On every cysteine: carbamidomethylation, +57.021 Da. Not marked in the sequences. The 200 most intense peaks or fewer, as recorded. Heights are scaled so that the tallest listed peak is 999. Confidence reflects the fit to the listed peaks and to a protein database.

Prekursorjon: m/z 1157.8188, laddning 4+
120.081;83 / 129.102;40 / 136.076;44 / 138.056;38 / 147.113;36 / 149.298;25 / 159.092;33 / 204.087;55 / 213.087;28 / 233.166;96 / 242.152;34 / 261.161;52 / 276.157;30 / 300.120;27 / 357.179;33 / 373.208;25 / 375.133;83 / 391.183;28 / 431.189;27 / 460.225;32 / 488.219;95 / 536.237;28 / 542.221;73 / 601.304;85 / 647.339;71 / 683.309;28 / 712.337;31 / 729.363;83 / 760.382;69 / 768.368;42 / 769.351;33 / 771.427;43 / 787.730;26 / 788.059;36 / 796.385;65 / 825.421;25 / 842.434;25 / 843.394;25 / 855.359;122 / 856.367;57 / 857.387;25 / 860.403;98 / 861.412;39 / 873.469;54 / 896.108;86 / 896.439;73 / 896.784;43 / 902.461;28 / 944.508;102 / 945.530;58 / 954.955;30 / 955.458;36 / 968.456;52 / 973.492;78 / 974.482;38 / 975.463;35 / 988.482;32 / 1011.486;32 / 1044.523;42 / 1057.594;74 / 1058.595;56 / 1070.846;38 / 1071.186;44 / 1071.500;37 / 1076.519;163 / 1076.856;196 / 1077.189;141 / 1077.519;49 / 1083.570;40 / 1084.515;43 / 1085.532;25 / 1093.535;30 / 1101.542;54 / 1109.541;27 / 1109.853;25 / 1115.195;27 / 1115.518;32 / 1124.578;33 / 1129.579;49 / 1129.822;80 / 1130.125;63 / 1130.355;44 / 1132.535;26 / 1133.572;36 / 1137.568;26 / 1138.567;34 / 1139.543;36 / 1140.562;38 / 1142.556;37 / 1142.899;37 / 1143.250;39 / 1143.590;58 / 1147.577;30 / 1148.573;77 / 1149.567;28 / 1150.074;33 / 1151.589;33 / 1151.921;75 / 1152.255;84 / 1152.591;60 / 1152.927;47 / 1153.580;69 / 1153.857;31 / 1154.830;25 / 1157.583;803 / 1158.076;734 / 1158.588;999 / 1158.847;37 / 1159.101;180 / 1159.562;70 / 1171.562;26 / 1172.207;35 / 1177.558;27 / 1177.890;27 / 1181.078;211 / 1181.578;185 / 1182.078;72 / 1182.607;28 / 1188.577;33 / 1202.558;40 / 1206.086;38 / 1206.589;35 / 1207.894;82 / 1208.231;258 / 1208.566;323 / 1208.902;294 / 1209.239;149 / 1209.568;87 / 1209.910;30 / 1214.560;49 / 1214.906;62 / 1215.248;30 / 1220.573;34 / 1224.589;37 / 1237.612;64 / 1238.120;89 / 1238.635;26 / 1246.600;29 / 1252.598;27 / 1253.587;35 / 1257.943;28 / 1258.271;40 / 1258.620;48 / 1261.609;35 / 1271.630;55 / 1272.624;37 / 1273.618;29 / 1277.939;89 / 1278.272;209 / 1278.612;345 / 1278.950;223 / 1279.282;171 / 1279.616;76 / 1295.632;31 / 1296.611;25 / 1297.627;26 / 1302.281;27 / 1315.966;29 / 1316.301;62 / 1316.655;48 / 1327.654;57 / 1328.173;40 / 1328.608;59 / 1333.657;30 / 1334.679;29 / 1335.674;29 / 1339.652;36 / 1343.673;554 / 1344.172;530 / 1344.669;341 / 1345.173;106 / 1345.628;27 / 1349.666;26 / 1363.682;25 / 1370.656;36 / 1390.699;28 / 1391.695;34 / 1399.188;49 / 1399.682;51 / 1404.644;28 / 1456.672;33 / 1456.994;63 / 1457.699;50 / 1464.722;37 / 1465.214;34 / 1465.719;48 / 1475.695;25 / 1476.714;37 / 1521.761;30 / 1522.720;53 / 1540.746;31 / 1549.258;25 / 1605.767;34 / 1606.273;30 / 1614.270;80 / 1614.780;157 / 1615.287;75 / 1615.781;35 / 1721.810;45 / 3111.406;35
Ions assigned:
- 147.113: y(1) +K
- 760.382: y(6)
- 873.469: y(7) +I
- 944.508: y(8) +A
- 1057.594: y(9) +I
- 1327.654: y(22)^2
- 1391.695: y(23)^2 +Q
- 1295.632: y(32)^3
- 1457.699: y(36)^3
- 1093.535: y(36)^4
- 647.339: b(5)
- 1132.535: b(9)
- 1475.695: b(12) +ETL
- 1252.598: b(31)^3
- 129.102: y(1)-H2O
- 1138.567: y(19)-NH3^2
- 1188.577: y(20)-H2O^2
- 729.363: b(12)-H2O^2
- 1109.541: b(18)-NH3^2
- 1159.562: b(19)-H2O^2
- 1224.589: b(20)-NH3^2
- 1153.580: prec-NH3^4
- 120.081: immonium F
- 136.076: immonium Y
- 159.092: immonium W
- 1058.595: y(9) isotope
Call: KEFLEPDSWETLDQQQLFTEDELKEYESIIAIQENELK
Confidence in the match: 0.90
Not ruled out: n/a
Calculated mass: 4627.2381 Da
Matched intensity: 9%
Species: Mus musculus
Precursor neutral mass: 4627.246 Da

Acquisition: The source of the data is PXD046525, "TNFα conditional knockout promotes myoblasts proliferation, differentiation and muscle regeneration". Organism: Mus musculus. Nuclear/cytoplasmic protein kit extraction, sonication, acetone precipitation, trypsin digestion, DTT/IAA; nanoLC (EASY-nLC 1200, 25 cm C18, 90 min gradient) on Orbitrap Exploris 480 with FAIMS (-45/-65 V), DDA top-25 HCD. Sample conditions: material: primary myoblasts; genotype: floxed control (Tnf flox); time: 2 days differentiation; extract: cytoplasmic protein fraction. The proteins underwent trypsin digestion. The peptide ions were fragmented by HCD; the mass spectrometer was Orbitrap Exploris 480.